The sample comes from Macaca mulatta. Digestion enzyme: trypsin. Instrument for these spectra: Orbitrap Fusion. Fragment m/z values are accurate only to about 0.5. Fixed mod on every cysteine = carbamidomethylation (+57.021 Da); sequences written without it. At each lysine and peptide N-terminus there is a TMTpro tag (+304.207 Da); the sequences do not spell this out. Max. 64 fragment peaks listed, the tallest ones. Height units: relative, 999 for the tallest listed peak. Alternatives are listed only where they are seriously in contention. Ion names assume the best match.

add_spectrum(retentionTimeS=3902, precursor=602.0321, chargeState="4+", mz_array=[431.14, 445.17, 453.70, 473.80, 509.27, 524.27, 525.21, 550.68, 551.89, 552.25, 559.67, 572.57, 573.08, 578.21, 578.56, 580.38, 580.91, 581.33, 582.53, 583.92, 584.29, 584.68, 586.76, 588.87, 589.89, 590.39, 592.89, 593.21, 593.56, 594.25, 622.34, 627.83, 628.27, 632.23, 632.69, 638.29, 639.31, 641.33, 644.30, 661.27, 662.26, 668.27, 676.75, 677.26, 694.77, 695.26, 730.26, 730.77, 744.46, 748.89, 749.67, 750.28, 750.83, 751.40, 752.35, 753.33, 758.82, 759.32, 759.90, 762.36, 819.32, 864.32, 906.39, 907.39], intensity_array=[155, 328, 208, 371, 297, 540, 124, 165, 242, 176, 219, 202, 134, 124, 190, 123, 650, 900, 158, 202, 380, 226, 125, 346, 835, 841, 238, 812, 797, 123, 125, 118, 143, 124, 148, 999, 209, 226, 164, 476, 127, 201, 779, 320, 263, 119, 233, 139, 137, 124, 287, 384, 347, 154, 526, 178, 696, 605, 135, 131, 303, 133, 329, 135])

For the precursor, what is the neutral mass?
Multiplying (m/z − 1.00728) by 4 gives a neutral mass of 2404.099 Da.

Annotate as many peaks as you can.
524.27,y3+ +YWR
661.27,y4+ +H
762.36,y5+ +T
819.32,y6+ +G
906.39,y7+ +S
694.77,y11++
730.26,y12++ +A
758.82,y13++ +G
638.29,b3+ +MSD
752.35,b4+ +N
445.17,b5++ +H
473.80,b6++ +G
509.27,b7++ +A
641.33,b9++ +TY
676.75,b10++ +A
750.28,b11++ +F
644.30,y10++ or y4-NH3+
525.21,y3+ M+1
639.31,b3+ M+1
662.26,y4+ M+1
753.33,b4+ M+1
907.39,y7+ M+1

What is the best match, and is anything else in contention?
MSDNHGATYAFSGTHYWR
Certainty: 99%

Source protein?
Hemopexin (EGK_06541, G7NE15), residues 267 to 284 (shared; other genes: 1).

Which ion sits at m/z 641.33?
Ion b9++ is the peak at m/z 641.33: the first 9 residues (MSDNHGATY), charge 2+.